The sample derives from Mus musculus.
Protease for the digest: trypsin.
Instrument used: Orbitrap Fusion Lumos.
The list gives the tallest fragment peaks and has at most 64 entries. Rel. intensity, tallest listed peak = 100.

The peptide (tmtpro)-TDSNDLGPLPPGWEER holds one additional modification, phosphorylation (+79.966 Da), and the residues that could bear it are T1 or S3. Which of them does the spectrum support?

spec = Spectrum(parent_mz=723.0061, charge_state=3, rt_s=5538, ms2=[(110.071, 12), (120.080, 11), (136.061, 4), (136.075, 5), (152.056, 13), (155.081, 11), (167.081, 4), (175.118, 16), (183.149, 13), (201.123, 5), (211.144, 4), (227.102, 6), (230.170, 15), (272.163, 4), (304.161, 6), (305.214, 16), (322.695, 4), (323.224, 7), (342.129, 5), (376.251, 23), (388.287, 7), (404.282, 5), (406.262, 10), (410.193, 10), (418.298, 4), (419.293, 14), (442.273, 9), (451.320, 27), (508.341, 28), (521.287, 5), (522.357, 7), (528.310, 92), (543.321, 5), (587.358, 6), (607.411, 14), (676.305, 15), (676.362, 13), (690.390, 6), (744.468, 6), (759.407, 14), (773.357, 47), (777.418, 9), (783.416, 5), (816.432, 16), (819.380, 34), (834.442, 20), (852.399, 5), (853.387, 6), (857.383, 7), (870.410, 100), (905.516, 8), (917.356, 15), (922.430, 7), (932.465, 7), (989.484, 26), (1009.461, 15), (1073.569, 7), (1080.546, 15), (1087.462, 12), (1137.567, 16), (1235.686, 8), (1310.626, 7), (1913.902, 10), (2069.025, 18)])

It is on S3, making the peptide (tmtpro)-TDS(ph)NDLGPLPPGWEER. The assignment to S3 agrees with b1 at 406.262 and b2 at 521.287, while the assignment to T1 does not.

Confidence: high, 99%
Annotated peaks:
* 870.410 = y7
* 773.357 = y6
* 819.380 = b5-H3PO4
* 989.484 = b7-H3PO4
* 1137.567 = y10
* 305.214 = whole tag
* 175.118 = y1
* 1080.546 = y9
* 917.356 = b5
* 676.305 = y5
* 1087.462 = b7
* 406.262 = b1
* 932.465 = b6-H3PO4
* 304.161 = y2
* 853.387 = y7-NH3
* 852.399 = y7-H2O
* 521.287 = b2